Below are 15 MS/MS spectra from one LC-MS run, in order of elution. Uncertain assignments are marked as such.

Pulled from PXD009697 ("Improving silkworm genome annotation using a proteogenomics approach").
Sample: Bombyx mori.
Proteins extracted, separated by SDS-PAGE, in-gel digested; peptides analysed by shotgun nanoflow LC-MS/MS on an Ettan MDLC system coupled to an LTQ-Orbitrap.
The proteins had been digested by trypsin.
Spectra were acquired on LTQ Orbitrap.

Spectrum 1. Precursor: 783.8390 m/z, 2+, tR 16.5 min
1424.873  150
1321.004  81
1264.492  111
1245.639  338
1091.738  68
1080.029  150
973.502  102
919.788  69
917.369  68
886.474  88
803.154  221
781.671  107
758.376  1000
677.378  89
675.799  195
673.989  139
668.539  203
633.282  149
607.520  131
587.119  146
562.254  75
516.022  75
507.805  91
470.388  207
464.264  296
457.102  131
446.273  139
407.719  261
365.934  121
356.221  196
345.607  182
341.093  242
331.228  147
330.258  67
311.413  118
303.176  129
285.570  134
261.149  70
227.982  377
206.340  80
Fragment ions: 303.176: y3, 562.254: y6, 758.376: y8, 886.474: y9, 973.502: y10, 675.799: y13^2, 1264.492: b12
Assignment: SESEC[+58.0055]SKPVSGDAGR
Reliability: 90%
Runners-up: none

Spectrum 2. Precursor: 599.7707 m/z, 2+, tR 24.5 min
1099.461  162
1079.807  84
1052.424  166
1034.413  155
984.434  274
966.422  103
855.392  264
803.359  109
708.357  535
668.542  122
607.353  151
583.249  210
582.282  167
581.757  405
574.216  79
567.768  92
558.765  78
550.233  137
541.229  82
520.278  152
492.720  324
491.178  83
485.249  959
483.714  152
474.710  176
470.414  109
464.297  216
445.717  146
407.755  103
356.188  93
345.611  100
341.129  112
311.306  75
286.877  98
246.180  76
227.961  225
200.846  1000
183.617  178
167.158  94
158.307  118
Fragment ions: 246.180: y2, 520.278: y4, 708.357: y6, 855.392: y7, 984.434: y8, 492.720: y8^2, 1099.461: y9, 550.233: y9^2, 491.178: b4, 1052.424: b9, 966.422: y8-H2O, 483.714: y8-H2O^2, 541.229: y9-H2O^2, 574.216: b5-H2O, 1034.413: b9-H2O, 567.768: prec-CH4SO^2
Assignment: VDEM[+15.9949]TSC[+58.0055]IVK
Reliability: 90%
Runners-up: none

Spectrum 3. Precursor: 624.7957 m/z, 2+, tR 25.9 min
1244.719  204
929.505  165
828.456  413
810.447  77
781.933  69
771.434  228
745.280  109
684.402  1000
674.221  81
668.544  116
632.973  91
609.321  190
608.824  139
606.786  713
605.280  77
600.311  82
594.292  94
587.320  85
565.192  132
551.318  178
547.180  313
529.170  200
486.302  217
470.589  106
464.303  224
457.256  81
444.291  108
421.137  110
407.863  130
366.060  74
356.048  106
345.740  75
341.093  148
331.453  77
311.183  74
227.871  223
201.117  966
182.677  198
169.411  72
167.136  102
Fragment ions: 486.302: y4, 684.402: y6, 771.434: y7, 828.456: y8, 929.505: y9, 421.137: b4, 565.192: b6, 810.447: y8-H2O, 547.180: b6-H2O, 745.280: b8-H2O
Assignment: C[+58.0055]SATGSPTPTIR
Reliability: 90%
Runners-up: none

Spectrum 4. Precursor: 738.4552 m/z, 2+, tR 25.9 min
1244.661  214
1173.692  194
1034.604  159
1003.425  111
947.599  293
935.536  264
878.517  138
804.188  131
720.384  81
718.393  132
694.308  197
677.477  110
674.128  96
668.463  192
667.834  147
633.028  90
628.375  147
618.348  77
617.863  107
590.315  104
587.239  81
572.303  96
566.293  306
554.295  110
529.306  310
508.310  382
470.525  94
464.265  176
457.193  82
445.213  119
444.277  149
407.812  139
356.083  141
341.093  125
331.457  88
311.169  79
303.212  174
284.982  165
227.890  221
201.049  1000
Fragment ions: 303.212: y2, 529.306: y4, 628.375: y5, 878.517: y7, 935.536: y8, 1034.604: y9, 617.863: y11^2, 947.599: b9, 1173.692: b11
Assignment: KLSIVGHLVPEKR
Reliability: 99%
Runners-up: none
Modifications: none
Backbone bonds with an ion: 7 of 12
Order taken from the database: K1-L2, S3-I4, H7-L8, P10-E11, K12-R13

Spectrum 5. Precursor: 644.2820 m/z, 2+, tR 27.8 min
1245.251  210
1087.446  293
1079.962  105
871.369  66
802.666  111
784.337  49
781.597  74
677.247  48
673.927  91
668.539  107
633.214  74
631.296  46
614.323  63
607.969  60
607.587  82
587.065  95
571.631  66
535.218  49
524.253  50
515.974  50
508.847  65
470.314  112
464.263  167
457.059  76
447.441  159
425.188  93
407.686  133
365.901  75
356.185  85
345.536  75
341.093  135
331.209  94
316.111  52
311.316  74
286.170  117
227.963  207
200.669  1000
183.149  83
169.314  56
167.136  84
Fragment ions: 425.188: y3, 524.253: y4, 784.337: y6, 871.369: y7, 1087.446: y9, 535.218: y9-H2O^2
Assignment: TVDTSEMVMM(+15.99)K
Reliability: 50%
Runners-up: TVDTSEMVM(+15.99)MK (40%)
The site of the modification is ambiguous.

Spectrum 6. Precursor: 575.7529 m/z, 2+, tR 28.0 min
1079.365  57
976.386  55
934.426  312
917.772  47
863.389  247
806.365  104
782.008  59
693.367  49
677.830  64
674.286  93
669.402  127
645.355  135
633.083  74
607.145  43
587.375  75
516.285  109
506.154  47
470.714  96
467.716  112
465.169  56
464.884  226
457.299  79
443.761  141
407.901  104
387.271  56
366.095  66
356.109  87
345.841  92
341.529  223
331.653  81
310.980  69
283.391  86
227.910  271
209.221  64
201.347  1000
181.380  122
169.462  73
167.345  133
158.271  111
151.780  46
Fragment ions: 387.271: y3, 645.355: y5, 806.365: y6, 863.389: y7, 934.426: y8, 467.716: y8^2, 506.154: b5, 976.386: b9
Assignment: TDAGC[+58.0055]EELVR
Reliability: 90%
Runners-up: none

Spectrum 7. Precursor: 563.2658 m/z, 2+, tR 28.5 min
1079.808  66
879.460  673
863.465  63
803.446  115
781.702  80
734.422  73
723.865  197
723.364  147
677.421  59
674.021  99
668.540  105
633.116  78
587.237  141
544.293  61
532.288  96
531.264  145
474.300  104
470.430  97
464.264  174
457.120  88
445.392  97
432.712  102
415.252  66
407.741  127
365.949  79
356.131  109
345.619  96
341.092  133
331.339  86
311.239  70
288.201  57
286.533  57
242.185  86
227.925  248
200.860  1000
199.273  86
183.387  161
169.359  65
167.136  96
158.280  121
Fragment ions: 288.201: y2, 474.300: y4, 734.422: y6, 863.465: y7, 531.264: prec-CH4SO^2
Assignment: M(+15.99)DEM(+15.99)LSVIR
Reliability: 90%
Runners-up: none
Modifications: oxidation on M1 and oxidation on M4
Backbone bonds with an ion: 4 of 8
Order taken from the database: M1-D2, M4-L5, S6-V7, I8-R9

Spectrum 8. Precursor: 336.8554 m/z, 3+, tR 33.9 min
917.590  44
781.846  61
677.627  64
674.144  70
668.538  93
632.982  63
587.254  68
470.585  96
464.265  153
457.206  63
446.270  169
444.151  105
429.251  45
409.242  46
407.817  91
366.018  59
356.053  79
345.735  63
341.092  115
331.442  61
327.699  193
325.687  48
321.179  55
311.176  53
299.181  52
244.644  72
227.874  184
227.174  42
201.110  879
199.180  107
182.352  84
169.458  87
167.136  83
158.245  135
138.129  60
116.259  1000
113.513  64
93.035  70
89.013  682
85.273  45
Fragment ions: 409.242: y3, 227.174: b2, 429.251: b4, 199.180: a2
Assignment: LIMAGNYVK
Reliability: 90%
Runners-up: none
Modifications: none
Backbone bonds with an ion: 3 of 8
Order taken from the database: M3-A4, G5-N6, Y7-K9

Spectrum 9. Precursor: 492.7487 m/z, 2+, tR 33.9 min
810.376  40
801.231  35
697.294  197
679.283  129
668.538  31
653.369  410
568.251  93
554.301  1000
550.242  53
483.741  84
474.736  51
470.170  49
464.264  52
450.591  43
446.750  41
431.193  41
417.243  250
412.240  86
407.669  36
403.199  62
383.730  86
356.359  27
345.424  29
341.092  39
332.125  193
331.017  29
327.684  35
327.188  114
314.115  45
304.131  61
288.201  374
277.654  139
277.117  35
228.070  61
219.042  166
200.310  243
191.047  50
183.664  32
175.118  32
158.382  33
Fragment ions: 175.118: y1, 288.201: y2, 417.243: y3, 554.301: y4, 277.654: y4^2, 653.369: y5, 327.188: y5^2, 383.730: y6^2, 412.240: y7^2, 219.042: b2, 332.125: b3, 431.193: b4, 568.251: b5, 697.294: b6, 810.376: b7, 314.115: b3-H2O, 550.242: b5-H2O, 679.283: b6-H2O, 191.047: a2, 304.131: a3, 403.199: a4, 483.741: prec-H2O^2
Assignment: C[+58.0055]GLVHELR
Reliability: 90%
Runners-up: none

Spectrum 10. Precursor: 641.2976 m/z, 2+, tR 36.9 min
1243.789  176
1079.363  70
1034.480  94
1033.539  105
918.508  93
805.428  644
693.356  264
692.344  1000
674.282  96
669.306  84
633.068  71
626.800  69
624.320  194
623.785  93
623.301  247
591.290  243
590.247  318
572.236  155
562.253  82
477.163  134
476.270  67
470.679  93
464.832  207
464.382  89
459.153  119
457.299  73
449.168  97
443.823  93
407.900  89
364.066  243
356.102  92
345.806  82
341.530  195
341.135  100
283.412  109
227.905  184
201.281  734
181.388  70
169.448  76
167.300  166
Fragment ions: 476.270: y4, 692.344: y6, 805.428: y7, 918.508: y8, 1033.539: y9, 477.163: b4, 590.247: b5, 459.153: b4-H2O, 572.236: b5-H2O, 449.168: a4, 562.253: a5
Assignment: C[+58.0055]SDLLTDDITK
Reliability: 90%
Runners-up: none

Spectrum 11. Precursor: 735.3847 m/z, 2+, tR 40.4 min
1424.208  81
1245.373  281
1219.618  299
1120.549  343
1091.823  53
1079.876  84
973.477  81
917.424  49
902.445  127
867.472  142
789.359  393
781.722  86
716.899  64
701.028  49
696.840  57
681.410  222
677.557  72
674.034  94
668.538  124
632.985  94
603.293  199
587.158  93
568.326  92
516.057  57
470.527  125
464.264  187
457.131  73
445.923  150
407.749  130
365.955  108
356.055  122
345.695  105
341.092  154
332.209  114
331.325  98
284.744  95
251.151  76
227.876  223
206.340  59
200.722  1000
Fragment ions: 603.293: y5, 789.359: y7, 902.445: y8, 973.477: y9, 1120.549: y10, 1219.618: y11, 251.151: b2, 568.326: b5, 681.410: b6, 867.472: b8, 332.209: b3-H2O
Assignment: HLVFAIGEPC[+58.0055]IGR
Reliability: 90%
Runners-up: none

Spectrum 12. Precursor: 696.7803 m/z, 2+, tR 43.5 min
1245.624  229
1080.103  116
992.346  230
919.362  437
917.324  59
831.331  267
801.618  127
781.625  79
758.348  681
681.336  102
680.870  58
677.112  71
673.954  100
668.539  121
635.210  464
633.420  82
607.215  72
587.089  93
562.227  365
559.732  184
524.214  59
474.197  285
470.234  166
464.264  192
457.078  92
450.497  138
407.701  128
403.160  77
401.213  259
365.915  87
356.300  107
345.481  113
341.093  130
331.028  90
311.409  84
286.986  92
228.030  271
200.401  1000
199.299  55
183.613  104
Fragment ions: 401.213: y3, 562.227: y4, 758.348: y6, 919.362: y7, 524.214: y9^2, 559.732: y10^2, 403.160: b4, 474.197: b5, 635.210: b6, 831.331: b8, 992.346: b9, 607.215: a6
Assignment: [-17.0265]-QYAGAC[+58.0055]PVC[+58.0055]PER
Reliability: 90%
Runners-up: none

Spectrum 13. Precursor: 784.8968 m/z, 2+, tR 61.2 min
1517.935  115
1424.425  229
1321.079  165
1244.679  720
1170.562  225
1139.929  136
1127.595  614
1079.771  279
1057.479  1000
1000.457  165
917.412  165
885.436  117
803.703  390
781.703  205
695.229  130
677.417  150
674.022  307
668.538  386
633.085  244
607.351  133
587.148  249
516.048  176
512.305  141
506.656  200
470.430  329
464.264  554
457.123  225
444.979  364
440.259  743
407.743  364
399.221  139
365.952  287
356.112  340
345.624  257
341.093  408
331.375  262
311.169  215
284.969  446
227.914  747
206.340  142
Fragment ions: 885.436: y7, 1000.457: y8, 1057.479: y9, 1170.562: y10, 399.221: b4, 512.305: b5
Assignment: IGDLLGDFSLFEDK
Reliability: 90%
Runners-up: none
Modifications: none
Backbone bonds with an ion: 4 of 13
Order taken from the database: I1-L4, F8-K14

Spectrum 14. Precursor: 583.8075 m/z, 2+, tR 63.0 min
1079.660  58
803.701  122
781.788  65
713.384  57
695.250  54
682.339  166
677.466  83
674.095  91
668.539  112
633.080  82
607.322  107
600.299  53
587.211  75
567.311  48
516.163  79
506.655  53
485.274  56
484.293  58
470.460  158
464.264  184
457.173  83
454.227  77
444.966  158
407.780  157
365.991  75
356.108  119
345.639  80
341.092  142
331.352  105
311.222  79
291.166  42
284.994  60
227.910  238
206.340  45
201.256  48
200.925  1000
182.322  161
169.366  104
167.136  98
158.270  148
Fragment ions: 291.166: y3, 454.227: y4, 567.311: y5, 682.339: y6, 485.274: b4, 600.299: b5, 713.384: b6
Assignment: (-17.03)-QFLLDLYSGK
Reliability: 90%
Runners-up: none
Modifications: cyclisation to pyroglutamate on the N-terminus
Backbone bonds with an ion: 4 of 9
Order taken from the database: Q1-L4, S8-K10

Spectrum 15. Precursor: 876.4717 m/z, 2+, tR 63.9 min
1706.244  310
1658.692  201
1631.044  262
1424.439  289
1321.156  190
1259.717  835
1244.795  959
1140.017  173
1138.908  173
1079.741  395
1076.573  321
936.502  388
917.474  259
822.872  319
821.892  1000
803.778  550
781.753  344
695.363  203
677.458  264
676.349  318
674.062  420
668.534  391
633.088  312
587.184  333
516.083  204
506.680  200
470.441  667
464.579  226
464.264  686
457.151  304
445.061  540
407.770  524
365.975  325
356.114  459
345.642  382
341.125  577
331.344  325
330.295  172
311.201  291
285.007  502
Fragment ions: 676.349: y6, 936.502: y8, 1259.717: y11, 1076.573: b9
Assignment: AIC[+58.0055]FPILFLGETEIK
Reliability: 60%
Runners-up: none